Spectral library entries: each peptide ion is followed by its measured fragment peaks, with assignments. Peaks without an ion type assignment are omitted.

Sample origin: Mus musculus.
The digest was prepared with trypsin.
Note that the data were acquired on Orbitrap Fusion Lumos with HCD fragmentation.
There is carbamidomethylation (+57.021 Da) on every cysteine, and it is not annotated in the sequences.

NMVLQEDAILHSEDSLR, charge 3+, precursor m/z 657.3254
175.119 Th / 20 (y1)
201.123 Th / 27 (internal-SL)
218.096 Th / 96 (a2)
242.150 Th / 20 (internal-LQ)
246.091 Th / 100 (b2)
345.159 Th / 82 (b3)
375.235 Th / 38 (y3)
422.203 Th / 15 (y7 2+)
478.744 Th / 13 (y8 2+)
628.318 Th / 19 (y11 2+)
692.838 Th / 28 (y12 2+)
706.336 Th / 70 (y6)
747.863 Th / 31 (y13-H2O 2+)
748.356 Th / 57 (y13-NH3 2+)
756.867 Th / 32 (y13 2+)
813.409 Th / 100 (y14 2+)
843.395 Th / 99 (y7)
862.944 Th / 55 (y15 2+)
956.479 Th / 98 (y8)
1069.565 Th / 33 (y9)
1140.604 Th / 21 (y10)
1255.628 Th / 24 (y11)
1384.668 Th / 34 (y12)
Confidence in the match: 99%

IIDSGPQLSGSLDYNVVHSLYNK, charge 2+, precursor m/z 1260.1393
129.102 Th / 11 (y1-H2O)
136.075 Th / 13 (imm. Y)
199.180 Th / 18 (a2)
226.119 Th / 32 (internal-PQ)
261.155 Th / 20 (y2)
339.203 Th / 16 (internal-PQL)
424.219 Th / 30 (y3)
483.256 Th / 14 (internal-PQLSG)
486.256 Th / 13 (b5)
537.304 Th / 18 (y4)
624.334 Th / 39 (y5)
693.356 Th / 22 (b7-H2O)
711.366 Th / 21 (b7)
761.393 Th / 80 (y6)
824.451 Th / 16 (b8)
860.461 Th / 28 (y7)
1017.520 Th / 38 (y18 2+)
1046.032 Th / 19 (y19 2+)
1073.582 Th / 20 (y9)
1089.544 Th / 20 (y20 2+)
1147.059 Th / 16 (y21 2+)
1236.636 Th / 31 (y10)
1251.126 Th / 11 (prec-H2O 2+)
1251.620 Th / 31 (prec-NH3 2+)
1351.656 Th / 28 (y11)
1464.743 Th / 18 (y12)
1551.778 Th / 15 (y13)
1608.801 Th / 49 (y14)
1678.806 Th / 14 (y15-NH3)
1695.831 Th / 100 (y15)
1791.876 Th / 20 (y16-NH3)
1808.907 Th / 17 (y16)
Confidence in the match: 99%

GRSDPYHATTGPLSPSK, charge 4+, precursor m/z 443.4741
110.071 Th / 66 (imm. H)
129.102 Th / 72 (y1-H2O)
130.086 Th / 29 (y1-NH3)
136.076 Th / 45 (imm. Y)
147.113 Th / 45 (y1)
157.097 Th / 22 (y3-H2O 2+)
234.145 Th / 30 (y2)
331.197 Th / 64 (y3)
407.187 Th / 33 (b7 2+)
416.189 Th / 54 (b4)
418.230 Th / 61 (y4)
534.746 Th / 22 (b10-H2O 2+)
563.257 Th / 100 (b11-H2O 2+)
572.262 Th / 59 (b11 2+)
676.305 Th / 29 (b6)
Confidence in the match: 99%

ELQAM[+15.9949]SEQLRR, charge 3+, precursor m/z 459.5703
175.119 Th / 31 (y1)
215.139 Th / 47 (a2)
225.123 Th / 23 (b2-H2O)
286.685 Th / 8 (y4 2+)
353.182 Th / 27 (b3-H2O)
385.717 Th / 7 (y6-H2O 2+)
394.722 Th / 46 (y6 2+)
436.240 Th / 27 (y7-CH4SO 2+)
468.239 Th / 28 (y7 2+)
471.759 Th / 100 (y8-CH4SO 2+)
503.758 Th / 69 (y8 2+)
535.788 Th / 68 (y9-CH4SO 2+)
559.275 Th / 39 (y9-NH3 2+)
567.788 Th / 46 (y9 2+)
771.411 Th / 8 (y6-NH3)
Confidence in the match: 99%